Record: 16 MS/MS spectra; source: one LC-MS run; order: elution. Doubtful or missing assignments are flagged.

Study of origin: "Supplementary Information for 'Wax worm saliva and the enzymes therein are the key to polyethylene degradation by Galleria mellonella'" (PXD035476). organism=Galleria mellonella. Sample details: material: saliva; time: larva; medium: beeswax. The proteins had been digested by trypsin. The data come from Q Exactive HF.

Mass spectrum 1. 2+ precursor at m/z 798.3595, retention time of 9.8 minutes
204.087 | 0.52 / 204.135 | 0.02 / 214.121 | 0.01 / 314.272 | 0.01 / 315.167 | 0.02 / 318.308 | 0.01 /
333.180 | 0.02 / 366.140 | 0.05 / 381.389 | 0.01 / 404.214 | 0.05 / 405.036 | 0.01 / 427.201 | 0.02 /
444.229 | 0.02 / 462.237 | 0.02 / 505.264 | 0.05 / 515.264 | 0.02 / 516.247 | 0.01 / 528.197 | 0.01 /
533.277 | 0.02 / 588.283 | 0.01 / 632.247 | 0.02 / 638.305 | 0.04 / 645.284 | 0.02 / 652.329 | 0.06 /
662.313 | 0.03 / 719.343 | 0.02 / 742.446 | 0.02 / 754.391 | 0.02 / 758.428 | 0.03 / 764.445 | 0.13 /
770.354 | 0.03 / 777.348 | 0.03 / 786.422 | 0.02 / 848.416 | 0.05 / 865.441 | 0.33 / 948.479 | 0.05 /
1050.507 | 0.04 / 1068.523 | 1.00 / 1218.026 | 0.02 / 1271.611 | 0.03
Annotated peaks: 204.135 -> y2; 333.180 -> y3; 404.214 -> y4; 505.264 -> y5; 652.329 -> y6; 214.121 -> b2; 462.237 -> b4; 533.277 -> b5; 662.313 -> b6; 719.343 -> b7; 315.167 -> y3-H2O; 444.229 -> b4-H2O; 515.264 -> b5-H2O; 516.247 -> b5-NH3; 645.284 -> b6-NH3; 204.087 -> oxonium HexNAc; 366.140 -> oxonium HexHexNAc; 528.197 -> oxonium Hex2HexNAc; 865.441 -> Y0; 1068.523 -> Y1; 1271.611 -> Y2
Rank 1: VN(HexNAc2Hex2)FTAEGK [90%]
Elemental formula: C66H106N12O33
Error: +3.7 ppm
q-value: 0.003

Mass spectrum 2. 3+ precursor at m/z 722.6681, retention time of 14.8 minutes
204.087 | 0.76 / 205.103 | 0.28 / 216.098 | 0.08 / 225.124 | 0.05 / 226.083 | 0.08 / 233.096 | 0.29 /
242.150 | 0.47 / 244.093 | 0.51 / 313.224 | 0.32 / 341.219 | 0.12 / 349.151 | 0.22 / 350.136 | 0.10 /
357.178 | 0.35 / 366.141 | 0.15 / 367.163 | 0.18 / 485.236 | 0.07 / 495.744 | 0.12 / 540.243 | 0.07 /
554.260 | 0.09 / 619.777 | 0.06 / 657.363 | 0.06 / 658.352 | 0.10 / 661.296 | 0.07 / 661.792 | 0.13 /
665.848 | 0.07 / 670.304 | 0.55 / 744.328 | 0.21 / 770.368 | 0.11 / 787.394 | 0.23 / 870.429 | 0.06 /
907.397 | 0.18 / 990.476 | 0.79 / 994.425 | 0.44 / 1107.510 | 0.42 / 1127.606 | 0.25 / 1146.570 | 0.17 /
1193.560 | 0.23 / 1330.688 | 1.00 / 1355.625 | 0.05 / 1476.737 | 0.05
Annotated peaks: 787.394 -> y7; 242.150 -> b3; 341.219 -> b4; 770.368 -> y7-NH3; 313.224 -> a4; 204.087 -> oxonium HexNAc; 366.141 -> oxonium HexHexNAc; 665.848 -> Y1++; 1127.606 -> Y0; 1330.688 -> Y1; 1476.737 -> Y1+Fuc; 540.243 -> int. PNDNV
Rank 1: AIGVPNDN(HexNAc2Hex3Fuc1)VTK [90%]
Elemental formula: C88H148N16O46
Error: +4.2 ppm
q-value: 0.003

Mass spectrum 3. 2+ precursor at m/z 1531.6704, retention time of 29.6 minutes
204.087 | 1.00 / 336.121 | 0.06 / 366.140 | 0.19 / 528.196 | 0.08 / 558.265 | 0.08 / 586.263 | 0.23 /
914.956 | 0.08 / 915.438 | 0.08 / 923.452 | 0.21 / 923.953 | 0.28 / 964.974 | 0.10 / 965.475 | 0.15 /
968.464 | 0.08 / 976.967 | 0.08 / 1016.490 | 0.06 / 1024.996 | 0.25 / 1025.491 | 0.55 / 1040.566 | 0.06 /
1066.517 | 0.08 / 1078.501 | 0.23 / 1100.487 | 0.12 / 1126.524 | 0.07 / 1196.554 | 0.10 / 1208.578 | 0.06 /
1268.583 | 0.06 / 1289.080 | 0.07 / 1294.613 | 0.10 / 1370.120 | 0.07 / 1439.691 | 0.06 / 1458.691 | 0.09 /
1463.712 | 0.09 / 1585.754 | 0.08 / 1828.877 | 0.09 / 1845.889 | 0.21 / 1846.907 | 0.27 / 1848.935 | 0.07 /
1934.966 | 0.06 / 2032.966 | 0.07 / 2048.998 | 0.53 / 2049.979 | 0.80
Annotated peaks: 336.121 -> b3; 586.263 -> b5; 1066.517 -> b9; 1585.754 -> b14; 1439.691 -> b12-H2O; 204.087 -> oxonium HexNAc; 366.140 -> oxonium HexHexNAc; 528.196 -> oxonium Hex2HexNAc; 923.452 -> Y0++; 1024.996 -> Y1++; 1845.889 -> Y0; 2048.998 -> Y1; 923.953 -> Y0++ isotope; 1025.491 -> Y1++ isotope; 1846.907 -> Y0 isotope
Rank 1: DYGLHPVFHEVYGAN(HexNAc2Hex5)K [90%]
Elemental formula: C132H196N24O59
Error: +6.1 ppm
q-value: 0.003

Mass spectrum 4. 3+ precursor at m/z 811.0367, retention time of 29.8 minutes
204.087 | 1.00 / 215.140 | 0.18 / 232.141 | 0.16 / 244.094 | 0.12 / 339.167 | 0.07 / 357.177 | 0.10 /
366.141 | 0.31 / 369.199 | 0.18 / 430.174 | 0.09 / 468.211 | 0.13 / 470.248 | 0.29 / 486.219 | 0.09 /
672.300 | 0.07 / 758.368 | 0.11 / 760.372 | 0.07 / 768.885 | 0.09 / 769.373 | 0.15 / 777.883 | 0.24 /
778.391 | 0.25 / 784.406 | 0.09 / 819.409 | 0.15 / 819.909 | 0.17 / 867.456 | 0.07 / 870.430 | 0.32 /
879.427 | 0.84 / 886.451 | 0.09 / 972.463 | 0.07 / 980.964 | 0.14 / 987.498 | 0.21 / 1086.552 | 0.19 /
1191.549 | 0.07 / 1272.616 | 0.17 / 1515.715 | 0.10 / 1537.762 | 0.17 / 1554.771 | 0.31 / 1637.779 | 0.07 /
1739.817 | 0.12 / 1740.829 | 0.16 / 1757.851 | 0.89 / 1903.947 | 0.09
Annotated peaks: 232.141 -> y2; 369.199 -> y3; 470.248 -> y4; 784.406 -> y7; 357.177 -> b3; 486.219 -> b4; 672.300 -> b5; 339.167 -> b3-H2O; 468.211 -> b4-H2O; 215.140 -> a2; 204.087 -> oxonium HexNAc; 366.141 -> oxonium HexHexNAc; 777.883 -> Y0++; 879.427 -> Y1++; 980.964 -> Y2++; 1554.771 -> Y0; 1757.851 -> Y1; 244.094 -> int. NE; 430.174 -> int. NEW; 778.391 -> Y0++ isotope
Rank 1: EINEWVTNVTHGR plus an N-glycan near 876 Da; its composition is open [90%]

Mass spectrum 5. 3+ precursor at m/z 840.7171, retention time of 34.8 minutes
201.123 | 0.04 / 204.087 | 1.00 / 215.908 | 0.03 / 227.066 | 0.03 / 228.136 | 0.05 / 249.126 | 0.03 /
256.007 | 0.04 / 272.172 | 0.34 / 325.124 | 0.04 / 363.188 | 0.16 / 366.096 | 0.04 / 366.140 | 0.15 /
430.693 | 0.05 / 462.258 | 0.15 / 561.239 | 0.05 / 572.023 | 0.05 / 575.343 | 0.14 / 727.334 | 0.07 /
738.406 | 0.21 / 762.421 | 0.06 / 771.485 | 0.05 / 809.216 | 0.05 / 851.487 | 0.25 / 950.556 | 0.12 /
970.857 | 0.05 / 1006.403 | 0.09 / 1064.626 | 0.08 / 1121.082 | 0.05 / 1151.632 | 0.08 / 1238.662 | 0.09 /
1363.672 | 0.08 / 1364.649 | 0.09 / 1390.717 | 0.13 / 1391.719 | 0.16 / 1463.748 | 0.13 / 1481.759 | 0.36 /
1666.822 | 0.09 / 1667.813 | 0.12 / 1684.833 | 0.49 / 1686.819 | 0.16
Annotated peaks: 363.188 -> y3; 462.258 -> y4; 575.343 -> y5; 738.406 -> y6; 851.487 -> y7; 950.556 -> y8; 1151.632 -> y10; 1238.662 -> y11; 227.066 -> b2-NH3; 727.334 -> b7-NH3; 204.087 -> oxonium HexNAc; 366.140 -> oxonium HexHexNAc; 1481.759 -> Y0; 1684.833 -> Y1; 201.123 -> int. VT
Rank 1: ENSSNVLYIVTDK, glycosylated (about 1038 Da of glycan, composition uncertain) [90%]

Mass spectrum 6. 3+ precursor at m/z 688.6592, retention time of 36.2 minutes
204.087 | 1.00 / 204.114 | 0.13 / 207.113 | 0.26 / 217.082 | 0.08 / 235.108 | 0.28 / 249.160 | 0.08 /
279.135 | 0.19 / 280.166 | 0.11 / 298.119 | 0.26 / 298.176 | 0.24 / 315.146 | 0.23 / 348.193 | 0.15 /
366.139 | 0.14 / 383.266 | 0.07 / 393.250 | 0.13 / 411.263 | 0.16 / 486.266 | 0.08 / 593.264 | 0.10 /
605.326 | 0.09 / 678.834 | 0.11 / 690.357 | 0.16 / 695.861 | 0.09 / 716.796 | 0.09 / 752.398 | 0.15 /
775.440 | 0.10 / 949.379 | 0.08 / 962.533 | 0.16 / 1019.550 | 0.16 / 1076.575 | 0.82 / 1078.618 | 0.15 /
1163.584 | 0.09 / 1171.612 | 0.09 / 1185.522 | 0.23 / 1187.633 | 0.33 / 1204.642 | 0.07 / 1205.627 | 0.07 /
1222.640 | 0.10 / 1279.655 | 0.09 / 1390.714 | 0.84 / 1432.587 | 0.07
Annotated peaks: none made
Rank 1: not identified

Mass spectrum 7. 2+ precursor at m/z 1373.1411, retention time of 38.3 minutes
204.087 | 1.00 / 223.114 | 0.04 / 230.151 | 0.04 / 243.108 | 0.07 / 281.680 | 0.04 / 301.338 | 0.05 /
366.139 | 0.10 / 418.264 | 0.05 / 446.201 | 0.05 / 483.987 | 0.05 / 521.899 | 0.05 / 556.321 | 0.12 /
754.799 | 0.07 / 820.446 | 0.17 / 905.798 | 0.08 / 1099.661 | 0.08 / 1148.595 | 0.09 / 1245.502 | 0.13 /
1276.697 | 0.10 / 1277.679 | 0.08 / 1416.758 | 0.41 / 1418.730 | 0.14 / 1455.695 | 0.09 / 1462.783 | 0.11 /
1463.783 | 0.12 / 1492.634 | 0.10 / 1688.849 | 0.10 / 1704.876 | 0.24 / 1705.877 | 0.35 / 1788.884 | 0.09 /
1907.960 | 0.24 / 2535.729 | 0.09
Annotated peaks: 418.264 -> y4; 820.446 -> y8; 1148.595 -> y11; 1276.697 -> y12; 1462.783 -> y14; 243.108 -> b2; 230.151 -> y2-H2O; 204.087 -> oxonium HexNAc; 366.139 -> oxonium HexHexNAc; 1704.876 -> Y0; 1907.960 -> Y1; 1463.783 -> y14 isotope; 1705.877 -> Y0 isotope
Rank 1: NQSVQNTISSIDGLTK carrying about 1038 Da of N-glycan of unsettled composition, taking the precursor as the M+2 isotope peak [90%]

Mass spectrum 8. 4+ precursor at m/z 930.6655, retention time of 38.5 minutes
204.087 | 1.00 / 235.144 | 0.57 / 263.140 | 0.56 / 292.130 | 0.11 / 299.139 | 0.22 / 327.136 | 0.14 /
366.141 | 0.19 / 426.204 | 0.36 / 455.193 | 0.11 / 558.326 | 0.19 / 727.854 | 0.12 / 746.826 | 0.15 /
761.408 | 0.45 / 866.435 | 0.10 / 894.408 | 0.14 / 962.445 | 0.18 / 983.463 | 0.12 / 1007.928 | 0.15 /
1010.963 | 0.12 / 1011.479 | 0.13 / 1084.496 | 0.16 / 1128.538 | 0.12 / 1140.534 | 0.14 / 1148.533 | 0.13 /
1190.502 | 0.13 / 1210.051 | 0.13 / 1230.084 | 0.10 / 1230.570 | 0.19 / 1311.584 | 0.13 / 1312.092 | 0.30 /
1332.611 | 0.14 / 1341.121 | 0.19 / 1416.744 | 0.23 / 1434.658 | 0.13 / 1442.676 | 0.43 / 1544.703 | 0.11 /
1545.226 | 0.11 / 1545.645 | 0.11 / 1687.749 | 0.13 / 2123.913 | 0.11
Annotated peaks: none made
Rank 1: unassigned

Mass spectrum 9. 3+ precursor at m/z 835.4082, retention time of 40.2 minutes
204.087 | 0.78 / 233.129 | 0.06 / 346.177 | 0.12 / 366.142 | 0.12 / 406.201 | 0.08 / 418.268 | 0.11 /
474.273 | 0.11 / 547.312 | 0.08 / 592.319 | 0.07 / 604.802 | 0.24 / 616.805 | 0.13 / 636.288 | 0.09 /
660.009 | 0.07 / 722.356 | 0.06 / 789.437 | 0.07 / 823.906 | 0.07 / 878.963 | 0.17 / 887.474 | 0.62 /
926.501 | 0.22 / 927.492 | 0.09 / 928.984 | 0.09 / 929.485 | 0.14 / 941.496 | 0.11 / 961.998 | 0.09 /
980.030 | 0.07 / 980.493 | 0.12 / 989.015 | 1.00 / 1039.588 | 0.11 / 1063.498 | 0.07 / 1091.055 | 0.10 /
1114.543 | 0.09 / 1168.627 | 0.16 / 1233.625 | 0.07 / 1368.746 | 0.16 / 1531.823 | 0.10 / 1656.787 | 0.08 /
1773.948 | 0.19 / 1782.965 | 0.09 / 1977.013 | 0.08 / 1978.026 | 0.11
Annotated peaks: 418.268 -> y4; 547.312 -> y5; 789.437 -> y7; 926.501 -> y8; 1039.588 -> y9; 1168.627 -> y10; 1368.746 -> y12; 1531.823 -> y13; 1114.543 -> b9; 722.356 -> b12++; 204.087 -> oxonium HexNAc; 366.142 -> oxonium HexHexNAc; 887.474 -> Y0++; 989.015 -> Y1++; 1773.948 -> Y0; 1977.013 -> Y1; 1978.026 -> Y1 isotope
Rank 1: KN(HexNAc2Hex2)YTVELHELESLAK [90%]
Elemental formula: C107H174N22O46
Error: +3.0 ppm
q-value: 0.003

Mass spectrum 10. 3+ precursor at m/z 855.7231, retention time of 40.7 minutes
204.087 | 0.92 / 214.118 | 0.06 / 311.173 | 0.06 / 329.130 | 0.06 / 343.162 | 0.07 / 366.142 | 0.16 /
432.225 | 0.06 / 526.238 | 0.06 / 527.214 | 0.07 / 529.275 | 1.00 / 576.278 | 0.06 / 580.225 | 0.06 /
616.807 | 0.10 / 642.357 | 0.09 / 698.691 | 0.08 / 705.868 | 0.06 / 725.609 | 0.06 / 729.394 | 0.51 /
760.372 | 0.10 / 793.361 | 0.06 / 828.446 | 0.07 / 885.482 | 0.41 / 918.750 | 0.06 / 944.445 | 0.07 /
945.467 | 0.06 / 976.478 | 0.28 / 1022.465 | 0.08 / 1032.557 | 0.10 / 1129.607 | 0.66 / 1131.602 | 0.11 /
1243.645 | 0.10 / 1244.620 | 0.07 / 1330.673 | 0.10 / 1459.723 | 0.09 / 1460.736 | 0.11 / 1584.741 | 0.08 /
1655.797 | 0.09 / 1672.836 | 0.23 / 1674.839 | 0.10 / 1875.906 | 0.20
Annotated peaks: 432.225 -> y3; 529.275 -> y4; 642.357 -> y5; 729.394 -> y6; 828.446 -> y7; 885.482 -> y8; 1032.557 -> y9; 1129.607 -> y10; 1243.645 -> y11; 1330.673 -> y12; 1459.723 -> y13; 214.118 -> b2; 343.162 -> b3; 944.445 -> b9; 527.214 -> b5-NH3; 204.087 -> oxonium HexNAc; 366.142 -> oxonium HexHexNAc; 1672.836 -> Y0; 1875.906 -> Y1; 1460.736 -> y13 isotope
Rank 1: VN(HexNAc2Hex3)ESNPFGVSIPQER [90%]
Elemental formula: C106H169N23O50
Error: +3.4 ppm
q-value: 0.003

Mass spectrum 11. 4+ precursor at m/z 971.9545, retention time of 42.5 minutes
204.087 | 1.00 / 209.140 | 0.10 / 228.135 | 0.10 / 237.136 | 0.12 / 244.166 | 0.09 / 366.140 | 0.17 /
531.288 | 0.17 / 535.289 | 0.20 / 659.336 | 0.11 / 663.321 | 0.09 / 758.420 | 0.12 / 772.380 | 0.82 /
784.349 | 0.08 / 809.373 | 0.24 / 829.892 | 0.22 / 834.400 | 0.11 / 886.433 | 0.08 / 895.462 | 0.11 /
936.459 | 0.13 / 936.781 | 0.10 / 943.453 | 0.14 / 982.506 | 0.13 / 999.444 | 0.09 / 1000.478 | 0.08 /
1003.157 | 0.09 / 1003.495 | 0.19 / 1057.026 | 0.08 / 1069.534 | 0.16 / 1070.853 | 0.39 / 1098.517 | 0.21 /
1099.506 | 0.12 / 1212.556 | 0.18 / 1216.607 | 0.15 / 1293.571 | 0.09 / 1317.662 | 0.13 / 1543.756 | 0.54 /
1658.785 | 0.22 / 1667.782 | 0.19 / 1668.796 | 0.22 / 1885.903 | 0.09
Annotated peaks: 531.288 -> y5; 758.420 -> y7; 895.462 -> y8; 982.506 -> y9; 1069.534 -> y10; 1216.607 -> y11; 1317.662 -> y12; 659.336 -> y12++; 1543.756 -> y14; 772.380 -> y14++; 1658.785 -> y15; 829.892 -> y15++; 886.433 -> y16++; 1885.903 -> y17; 943.453 -> y17++; 1057.026 -> y19++; 237.136 -> b2; 209.140 -> a2; 204.087 -> oxonium HexNAc; 366.140 -> oxonium HexHexNAc; 1003.157 -> Y0+++; 1070.853 -> Y1+++; 228.135 -> int. NI; 1003.495 -> Y0+++ isotope
Rank 1: HVNGTTEGVNINIDPETFSSHNIGEAVR plus an N-glycan near 876 Da; its composition is open, taking the precursor as the M+1 isotope peak [90%]

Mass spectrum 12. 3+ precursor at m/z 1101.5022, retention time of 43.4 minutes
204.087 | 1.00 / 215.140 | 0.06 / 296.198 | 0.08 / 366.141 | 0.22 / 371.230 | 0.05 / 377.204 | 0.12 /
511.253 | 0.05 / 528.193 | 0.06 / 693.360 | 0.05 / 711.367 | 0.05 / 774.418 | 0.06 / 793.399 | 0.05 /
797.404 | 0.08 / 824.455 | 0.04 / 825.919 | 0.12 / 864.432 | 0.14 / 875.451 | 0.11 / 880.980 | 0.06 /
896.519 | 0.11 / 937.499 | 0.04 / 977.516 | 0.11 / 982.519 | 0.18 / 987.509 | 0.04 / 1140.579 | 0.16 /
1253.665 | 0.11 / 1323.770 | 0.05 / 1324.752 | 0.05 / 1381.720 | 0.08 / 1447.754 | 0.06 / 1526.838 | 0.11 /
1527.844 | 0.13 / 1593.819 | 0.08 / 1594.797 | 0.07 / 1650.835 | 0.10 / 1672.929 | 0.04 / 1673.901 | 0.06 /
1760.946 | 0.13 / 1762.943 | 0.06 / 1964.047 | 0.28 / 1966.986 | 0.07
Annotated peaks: 377.204 -> y3; 937.499 -> y8; 1447.754 -> y14; 215.140 -> b2; 371.230 -> b4; 711.367 -> b8; 824.455 -> b9; 987.509 -> b10; 296.198 -> b3-H2O; 693.360 -> b8-H2O; 204.087 -> oxonium HexNAc; 366.141 -> oxonium HexHexNAc; 528.193 -> oxonium Hex2HexNAc; 880.980 -> Y0++; 982.519 -> Y1++; 1760.946 -> Y0; 1964.047 -> Y1
Rank 1: ITVGPDGALYIAN(HexNAc2Hex7)VTEK selected as M+1 [90%]
Elemental formula: C137H225N21O71
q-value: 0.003

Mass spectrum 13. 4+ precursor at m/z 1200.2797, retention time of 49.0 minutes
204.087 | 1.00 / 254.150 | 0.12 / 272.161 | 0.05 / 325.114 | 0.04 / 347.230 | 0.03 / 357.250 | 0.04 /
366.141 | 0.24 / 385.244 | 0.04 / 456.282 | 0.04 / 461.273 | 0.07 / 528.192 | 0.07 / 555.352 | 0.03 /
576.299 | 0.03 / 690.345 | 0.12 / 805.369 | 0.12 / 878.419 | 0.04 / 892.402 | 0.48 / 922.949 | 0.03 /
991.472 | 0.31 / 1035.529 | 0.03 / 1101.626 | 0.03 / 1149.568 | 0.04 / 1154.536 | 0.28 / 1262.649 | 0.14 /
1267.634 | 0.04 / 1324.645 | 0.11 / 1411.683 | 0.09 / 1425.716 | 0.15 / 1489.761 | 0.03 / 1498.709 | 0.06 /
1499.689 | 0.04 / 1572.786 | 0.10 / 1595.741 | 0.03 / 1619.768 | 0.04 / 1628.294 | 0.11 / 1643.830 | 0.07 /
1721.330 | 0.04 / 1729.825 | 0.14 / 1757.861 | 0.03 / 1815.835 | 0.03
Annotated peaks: 347.230 -> y3; 461.273 -> y4; 576.299 -> y5; 690.345 -> y6; 805.369 -> y7; 892.402 -> y8; 991.472 -> y9; 1154.536 -> y10; 1267.634 -> y11; 1324.645 -> y12; 1411.683 -> y13; 1498.709 -> y14; 272.161 -> b3; 385.244 -> b4; 456.282 -> b5; 555.352 -> b6; 1035.529 -> b10; 1149.568 -> b11; 1262.649 -> b12; 1425.716 -> b13; 1572.786 -> b14; 1643.830 -> b15; 1757.861 -> b16; 922.949 -> b17++; 254.150 -> b3-H2O; 357.250 -> a4; 204.087 -> oxonium HexNAc; 366.141 -> oxonium HexHexNAc; 528.192 -> oxonium Hex2HexNAc; 1628.294 -> Y0++; 1729.825 -> Y1++
Rank 1: ASLIAVDNNHNIYFAN(HexNAc2Hex7)SSGLYVSDNDNSIK selected as M+2 [90%]
Elemental formula: C199H311N41O95
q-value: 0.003

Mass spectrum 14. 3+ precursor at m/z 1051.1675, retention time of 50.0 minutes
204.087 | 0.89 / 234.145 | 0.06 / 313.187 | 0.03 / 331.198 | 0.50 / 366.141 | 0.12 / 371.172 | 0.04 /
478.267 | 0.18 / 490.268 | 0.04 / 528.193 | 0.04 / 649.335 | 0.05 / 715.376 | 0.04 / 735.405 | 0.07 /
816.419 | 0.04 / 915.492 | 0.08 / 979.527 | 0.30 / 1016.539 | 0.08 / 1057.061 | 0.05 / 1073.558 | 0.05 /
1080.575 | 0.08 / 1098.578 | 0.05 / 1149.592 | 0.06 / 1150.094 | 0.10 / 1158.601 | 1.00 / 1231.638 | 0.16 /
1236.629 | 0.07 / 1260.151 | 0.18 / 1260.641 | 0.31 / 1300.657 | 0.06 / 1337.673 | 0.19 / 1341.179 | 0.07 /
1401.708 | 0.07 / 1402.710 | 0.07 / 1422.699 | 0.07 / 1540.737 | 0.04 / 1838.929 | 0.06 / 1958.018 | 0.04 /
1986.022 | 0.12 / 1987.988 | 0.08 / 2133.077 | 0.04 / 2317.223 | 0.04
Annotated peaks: 234.145 -> y2; 331.198 -> y3; 478.267 -> y4; 735.405 -> y7; 979.527 -> y9; 490.268 -> y9++; 1080.575 -> y10; 1300.657 -> y12; 1401.708 -> y13; 1231.638 -> b11; 313.187 -> y3-H2O; 204.087 -> oxonium HexNAc; 366.141 -> oxonium HexHexNAc; 528.193 -> oxonium Hex2HexNAc; 1057.061 -> Y0++; 1158.601 -> Y1++; 1260.151 -> Y2++; 649.335 -> int. PFGSLF; 1402.710 -> y13 isotope
Rank 1: RQN(HexNAc2Hex3Fuc1)ITVTGYTPFGSLFPSK [90%]
Elemental formula: C137H215N27O57
Error: +1.6 ppm
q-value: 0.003

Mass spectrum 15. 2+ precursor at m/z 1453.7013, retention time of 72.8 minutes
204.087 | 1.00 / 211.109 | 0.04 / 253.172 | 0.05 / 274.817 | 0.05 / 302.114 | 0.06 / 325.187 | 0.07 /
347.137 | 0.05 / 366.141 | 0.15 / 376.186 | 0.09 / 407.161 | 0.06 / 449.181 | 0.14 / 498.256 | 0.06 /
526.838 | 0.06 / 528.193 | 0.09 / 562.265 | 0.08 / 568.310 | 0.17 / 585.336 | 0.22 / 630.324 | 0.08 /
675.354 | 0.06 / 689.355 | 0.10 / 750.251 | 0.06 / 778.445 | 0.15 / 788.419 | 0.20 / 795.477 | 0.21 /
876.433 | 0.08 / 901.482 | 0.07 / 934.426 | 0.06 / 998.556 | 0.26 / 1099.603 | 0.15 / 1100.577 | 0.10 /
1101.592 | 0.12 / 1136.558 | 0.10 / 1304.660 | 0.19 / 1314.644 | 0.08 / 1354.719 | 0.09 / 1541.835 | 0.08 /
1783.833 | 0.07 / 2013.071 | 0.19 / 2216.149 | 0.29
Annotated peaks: 585.336 -> y5; 795.477 -> y7; 302.114 -> b2; 449.181 -> b3; 562.265 -> b4; 675.354 -> b5; 568.310 -> y5-NH3; 778.445 -> y7-NH3; 204.087 -> oxonium HexNAc; 366.141 -> oxonium HexHexNAc; 528.193 -> oxonium Hex2HexNAc; 2013.071 -> Y0; 2216.149 -> Y1; 325.187 -> int. PLN; 376.186 -> int. DFL
Rank 1: WDFLLAELETPLPLNN(HexNAc2Hex3)K selected as M+1 [90%]
Elemental formula: C129H201N23O52
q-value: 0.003

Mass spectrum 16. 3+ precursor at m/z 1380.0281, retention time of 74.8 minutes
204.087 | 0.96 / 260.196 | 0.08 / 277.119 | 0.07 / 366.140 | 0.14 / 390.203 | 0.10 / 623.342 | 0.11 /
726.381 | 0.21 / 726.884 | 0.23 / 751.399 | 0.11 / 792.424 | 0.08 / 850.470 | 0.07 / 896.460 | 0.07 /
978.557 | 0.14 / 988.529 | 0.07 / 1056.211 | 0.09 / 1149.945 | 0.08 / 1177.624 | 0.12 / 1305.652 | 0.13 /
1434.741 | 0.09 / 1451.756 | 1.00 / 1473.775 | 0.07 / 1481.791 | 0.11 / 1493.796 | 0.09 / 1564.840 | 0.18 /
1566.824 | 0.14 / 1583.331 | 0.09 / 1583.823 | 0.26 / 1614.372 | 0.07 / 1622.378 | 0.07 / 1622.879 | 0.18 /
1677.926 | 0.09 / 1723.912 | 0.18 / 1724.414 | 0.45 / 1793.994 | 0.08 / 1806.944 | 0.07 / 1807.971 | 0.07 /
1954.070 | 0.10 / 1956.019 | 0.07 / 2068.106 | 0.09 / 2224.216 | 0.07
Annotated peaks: 260.196 -> y2; 623.342 -> y5; 751.399 -> y6; 850.470 -> y7; 978.557 -> y8; 1451.756 -> y12; 726.381 -> y12++; 1564.840 -> y13; 1677.926 -> y14; 1481.791 -> y26++; 792.424 -> b8; 1177.624 -> b12; 1566.824 -> b15; 1434.741 -> y12-NH3; 204.087 -> oxonium HexNAc; 366.140 -> oxonium HexHexNAc; 1622.378 -> Y0++; 1723.912 -> Y1++; 277.119 -> int. FE; 390.203 -> int. IFE; 726.884 -> y12++ isotope; 1622.879 -> Y0++ isotope; 1724.414 -> Y1++ isotope
Rank 1: APIPEGN(HexNAc2Hex3)ITQGVIFELLPFNDKVQSFELK selected as M+2 [90%]
Elemental formula: C185H291N37O69
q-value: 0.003